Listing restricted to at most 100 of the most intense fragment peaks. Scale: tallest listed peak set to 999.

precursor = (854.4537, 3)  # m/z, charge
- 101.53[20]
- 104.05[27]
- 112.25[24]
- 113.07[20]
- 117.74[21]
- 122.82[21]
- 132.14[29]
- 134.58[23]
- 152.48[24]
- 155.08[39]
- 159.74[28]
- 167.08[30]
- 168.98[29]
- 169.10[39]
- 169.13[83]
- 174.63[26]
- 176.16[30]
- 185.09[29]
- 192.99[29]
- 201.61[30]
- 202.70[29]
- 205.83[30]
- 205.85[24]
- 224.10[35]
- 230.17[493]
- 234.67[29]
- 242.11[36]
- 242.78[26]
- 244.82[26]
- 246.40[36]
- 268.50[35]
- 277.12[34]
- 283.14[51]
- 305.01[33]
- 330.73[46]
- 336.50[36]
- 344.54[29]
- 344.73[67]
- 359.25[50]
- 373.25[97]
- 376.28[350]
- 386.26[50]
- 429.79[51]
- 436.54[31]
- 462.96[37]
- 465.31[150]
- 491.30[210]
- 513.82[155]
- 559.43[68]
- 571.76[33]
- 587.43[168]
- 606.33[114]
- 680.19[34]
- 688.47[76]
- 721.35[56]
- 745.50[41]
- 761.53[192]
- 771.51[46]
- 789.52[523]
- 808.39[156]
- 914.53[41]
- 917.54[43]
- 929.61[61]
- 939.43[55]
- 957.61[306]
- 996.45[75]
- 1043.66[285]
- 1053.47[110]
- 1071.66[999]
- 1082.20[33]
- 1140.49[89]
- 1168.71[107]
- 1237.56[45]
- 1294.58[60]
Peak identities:
  376.28 y1 +K(tmt)
  491.30 y2 +D
  606.33 y3 +D
  721.35 y4 +D
  808.39 y5 +S
  939.43 y6 +M
  996.45 y7 +G
  1053.47 y8 +G
  1237.56 y10 +PS
  1294.58 y11 +G
  587.43 b1 +(tmt)-K(tmt)
  688.47 b2 +T
  789.52 b3 +T
  957.61 b5 +PA
  1071.66 b6 +N
  1168.71 b7 +P
  359.25 y1-NH3
  771.51 b3-H2O
  386.26 b3-H2O++
  559.43 a1
  761.53 a3
  929.61 a5
  1043.66 a6
  155.08 internal-GP
  167.08 internal-PS-H2O
  169.10 internal-PA
  185.09 internal-PS
  224.10 internal-GPS-H2O
  242.11 internal-GPS
  283.14 internal-PAN
  104.05 imm(M)
  230.17 intact tag
Ranking:
- (tmt)-K(tmt)TTPANPVGPSGGMSDDDK(tmt) | confident, 99%
Modified residues: a TMT 6/10/11-plex tag on the N-terminus, a TMT 6/10/11-plex tag on K1 and a TMT 6/10/11-plex tag on K19
Formula: C100[13C]12H184N25[15N]3O37S
Backbone bonds with an ion: 16 of 18
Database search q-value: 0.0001
Protein match: Conserved oligomeric Golgi complex subunit 2 (COG2, Q14746)
Position in protein: 672-690
Observed mass: 2560.339 Da
Order taken from the database: P4-A5, P10-S11

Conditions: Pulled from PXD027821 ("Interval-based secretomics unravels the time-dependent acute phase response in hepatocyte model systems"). The sample was obtained from Homo sapiens. The sample: material: secretome (cell culture supernatant). The protease used was trypsin. Analysis was carried out on Q Exactive.